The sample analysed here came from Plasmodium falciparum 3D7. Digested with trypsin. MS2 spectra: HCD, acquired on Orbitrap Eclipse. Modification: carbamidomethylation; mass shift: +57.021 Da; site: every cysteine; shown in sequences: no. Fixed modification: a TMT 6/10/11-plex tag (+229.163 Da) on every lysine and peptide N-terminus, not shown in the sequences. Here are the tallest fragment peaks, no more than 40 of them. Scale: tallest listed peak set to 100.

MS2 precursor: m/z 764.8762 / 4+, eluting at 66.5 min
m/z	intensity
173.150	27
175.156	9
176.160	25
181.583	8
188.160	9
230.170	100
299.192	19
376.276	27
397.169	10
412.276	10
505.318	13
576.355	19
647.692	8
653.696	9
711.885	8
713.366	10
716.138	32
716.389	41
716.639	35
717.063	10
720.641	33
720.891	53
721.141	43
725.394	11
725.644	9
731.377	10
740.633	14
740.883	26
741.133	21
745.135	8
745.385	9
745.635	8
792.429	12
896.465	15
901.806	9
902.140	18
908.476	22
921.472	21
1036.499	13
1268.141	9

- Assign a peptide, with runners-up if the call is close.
  S[Phospho]LGEDNKS[Phospho]VKDDESEAEK - very high

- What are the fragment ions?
  cleaved tag (230.170), y1+ (376.276), y6+ (921.472), y3+ (576.355), y7+ (1036.499), y2+ (505.318), y5+ (792.429), b5-H3PO4+ (713.366), b2-H3PO4+ (412.276), b1+ (397.169)

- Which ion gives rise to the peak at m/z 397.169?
  The peak at m/z 397.169 is b1+: the first residue (S), charge 1+.

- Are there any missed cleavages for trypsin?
  Cleavage did not occur after K7 and K10; the total is 2.

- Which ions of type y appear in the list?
  y1, y2, y3, y5, y6 and y7.